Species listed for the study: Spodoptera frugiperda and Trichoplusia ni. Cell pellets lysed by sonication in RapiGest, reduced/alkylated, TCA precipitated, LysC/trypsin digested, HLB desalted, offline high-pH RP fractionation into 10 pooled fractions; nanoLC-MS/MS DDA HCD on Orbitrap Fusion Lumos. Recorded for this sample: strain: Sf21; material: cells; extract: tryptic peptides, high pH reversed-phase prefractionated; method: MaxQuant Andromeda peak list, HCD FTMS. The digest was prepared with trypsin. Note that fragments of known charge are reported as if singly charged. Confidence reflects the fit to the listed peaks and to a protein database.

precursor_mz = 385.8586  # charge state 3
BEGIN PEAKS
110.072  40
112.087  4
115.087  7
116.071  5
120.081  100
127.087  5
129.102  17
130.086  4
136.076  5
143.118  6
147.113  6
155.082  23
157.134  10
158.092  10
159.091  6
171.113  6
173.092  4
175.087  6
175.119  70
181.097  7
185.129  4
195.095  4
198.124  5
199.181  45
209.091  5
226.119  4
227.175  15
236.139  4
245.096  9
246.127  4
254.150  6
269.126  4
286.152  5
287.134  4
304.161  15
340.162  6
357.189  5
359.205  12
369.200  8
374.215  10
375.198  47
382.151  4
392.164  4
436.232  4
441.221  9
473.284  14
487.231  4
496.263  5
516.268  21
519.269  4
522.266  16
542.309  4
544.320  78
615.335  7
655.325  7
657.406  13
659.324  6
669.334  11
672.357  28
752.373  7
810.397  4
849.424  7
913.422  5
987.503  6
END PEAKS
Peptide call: NKPM[Oxidation]FFAER (near certain)
Mods: oxidation on M4 | Theoretical neutral mass: 1154.5543 Da | Cleavages seen: 6 of 8 | Measured neutral mass: 1154.554 Da
Identified fragments:
- y1, 175.119
- y2, 304.161
- y3, 375.198
- y4, 522.266
- y5, 669.334
- y7, 913.422
- b4, 487.231
- y1-NH3, 158.092
- y2-H2O, 286.152
- y2-NH3, 287.134
- y3-H2O, 357.189
- y6-CH4SO, 752.373
- y7-CH4SO, 849.424
- b2-NH3, 226.119
- int. PM[Oxidation]F, 392.164
- imm R-NH3, 112.087
- imm F, 120.081